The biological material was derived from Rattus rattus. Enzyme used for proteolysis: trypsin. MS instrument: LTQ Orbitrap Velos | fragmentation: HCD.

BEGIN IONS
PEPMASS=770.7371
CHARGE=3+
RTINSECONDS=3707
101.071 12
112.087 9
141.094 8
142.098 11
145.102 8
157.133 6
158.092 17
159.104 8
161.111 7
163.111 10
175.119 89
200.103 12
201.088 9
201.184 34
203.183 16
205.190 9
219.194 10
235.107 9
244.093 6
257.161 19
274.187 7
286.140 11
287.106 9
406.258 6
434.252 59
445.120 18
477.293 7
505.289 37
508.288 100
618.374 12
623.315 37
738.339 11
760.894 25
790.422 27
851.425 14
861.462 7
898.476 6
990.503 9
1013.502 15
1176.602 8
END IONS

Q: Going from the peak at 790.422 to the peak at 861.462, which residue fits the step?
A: Delta = 71.040; match: alanine (A) (residue mass 71.037).

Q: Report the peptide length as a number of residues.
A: The peptide has 18 residues.

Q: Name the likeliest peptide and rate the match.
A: [iTRAQ8plex]-EALGDAQQSVRLDDSFVR
Confidence: firm, 99%
Not ruled out: none close

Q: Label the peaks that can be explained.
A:
101.071,imm Q
112.087,imm R-17
158.092,y(1)-17
175.119,y(1)
200.103,int AQ
235.107,int SF
244.093,int GDA
257.161,y(2)-17
274.187,y(2)
286.140,int LGD
406.258,a(1)
434.252,b(1)
477.293,a(2)
505.289,b(2)
508.288,y(4)
618.374,b(3)
623.315,y(5)
738.339,y(6)
760.894,y(13)^2
790.422,b(5)
851.425,y(7)
861.462,b(6)
990.503,y(8)-17
1176.602,y(10)-17

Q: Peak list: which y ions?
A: y1, y2, y4, y5, y6, y7 and y13.

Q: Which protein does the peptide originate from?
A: DnaJ homolog subfamily C member 7 (Dnajc7, A0A0G2K435, Rattus norvegicus), residues 165 to 182.